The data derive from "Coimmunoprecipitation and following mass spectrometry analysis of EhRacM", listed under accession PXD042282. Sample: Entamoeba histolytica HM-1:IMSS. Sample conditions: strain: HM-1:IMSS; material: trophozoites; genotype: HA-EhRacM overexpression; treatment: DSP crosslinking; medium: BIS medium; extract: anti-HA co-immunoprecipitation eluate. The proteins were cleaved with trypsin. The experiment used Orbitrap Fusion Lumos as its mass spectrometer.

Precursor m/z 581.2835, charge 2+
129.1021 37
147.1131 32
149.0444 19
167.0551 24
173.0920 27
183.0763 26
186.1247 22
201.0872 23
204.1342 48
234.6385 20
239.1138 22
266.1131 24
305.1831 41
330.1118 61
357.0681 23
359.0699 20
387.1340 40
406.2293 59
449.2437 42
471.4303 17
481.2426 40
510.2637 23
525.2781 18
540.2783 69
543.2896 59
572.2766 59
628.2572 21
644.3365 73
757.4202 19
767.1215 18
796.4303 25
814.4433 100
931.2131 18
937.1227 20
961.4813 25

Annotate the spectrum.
{"y1": 147.11, "y2": 204.13, "y3": 305.18, "y4": 406.23, "y5": 543.29, "y6": 644.34, "y7": 757.42, "y8": 814.44, "y9": 961.48, "y9 2+": 481.24, "b2": 201.09, "y1-H2O": 129.10, "y2-H2O": 186.12, "y5-H2O": 525.28, "y8-H2O": 796.43, "y9-CH4SO 2+": 449.24, "b2-H2O": 183.08, "b3-H2O": 330.11, "b4-H2O": 387.13, "a2": 173.09, "precursor-H2O 2+": 572.28, "internal TH": 239.11}

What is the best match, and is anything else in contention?
EAM(ox)GLTHTTGK (99%)

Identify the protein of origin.
GTP-binding protein (EHI_031410, C4M4L8), residues 144 to 154 (shared; other genes: 1).

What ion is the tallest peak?
m/z 814.4433 is assigned as y8, that is, the last 8 residues (GLTHTTGK), charge 1+.